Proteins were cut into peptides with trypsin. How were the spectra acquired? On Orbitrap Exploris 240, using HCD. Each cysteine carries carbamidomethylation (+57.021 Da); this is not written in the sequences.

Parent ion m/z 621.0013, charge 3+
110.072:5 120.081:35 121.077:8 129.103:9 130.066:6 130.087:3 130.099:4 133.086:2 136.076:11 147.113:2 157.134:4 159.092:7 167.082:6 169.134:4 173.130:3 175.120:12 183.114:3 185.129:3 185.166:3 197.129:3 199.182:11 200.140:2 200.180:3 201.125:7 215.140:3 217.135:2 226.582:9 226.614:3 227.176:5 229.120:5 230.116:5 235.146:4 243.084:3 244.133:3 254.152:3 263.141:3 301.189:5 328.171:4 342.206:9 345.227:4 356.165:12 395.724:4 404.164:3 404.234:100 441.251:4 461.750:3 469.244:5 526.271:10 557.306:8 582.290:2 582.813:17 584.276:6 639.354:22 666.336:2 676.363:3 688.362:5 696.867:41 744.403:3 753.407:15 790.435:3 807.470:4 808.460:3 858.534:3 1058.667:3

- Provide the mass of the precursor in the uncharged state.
  1859.982 Da, found by subtracting 1.00728 from the m/z and multiplying the difference by 3.

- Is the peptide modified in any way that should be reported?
  Yes, record cyclisation to pyroglutamate on the N-terminus.

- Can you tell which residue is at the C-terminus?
  Arginine, symbol R.

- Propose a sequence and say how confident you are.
  [Gln->pyro-Glu]-QMLLDLLEDPHEIRR
Confidence: 0.90

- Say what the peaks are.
  - imm. H, 110.072
- y(1), 175.120
- internal LL-CO, 199.182
- internal LD-CO, 201.125
- internal LL, 227.176
- internal LD, 229.120
- b(2), 243.084
- a(3), 328.171
- internal LLD, 342.206
- b(3), 356.165
- y(6)-NH3²⁺, 395.724
- y(6)²⁺, 404.234
- y(7)²⁺, 461.750
- b(4), 469.244
- y(8)²⁺, 526.271
- y(9)²⁺, 582.813
- b(5), 584.276
- y(10)²⁺, 639.354
- y(11)-NH3²⁺, 688.362
- y(11)²⁺, 696.867
- y(12)-H2O²⁺, 744.403
- y(12)²⁺, 753.407
- y(6)-NH3, 790.435
- y(6), 807.470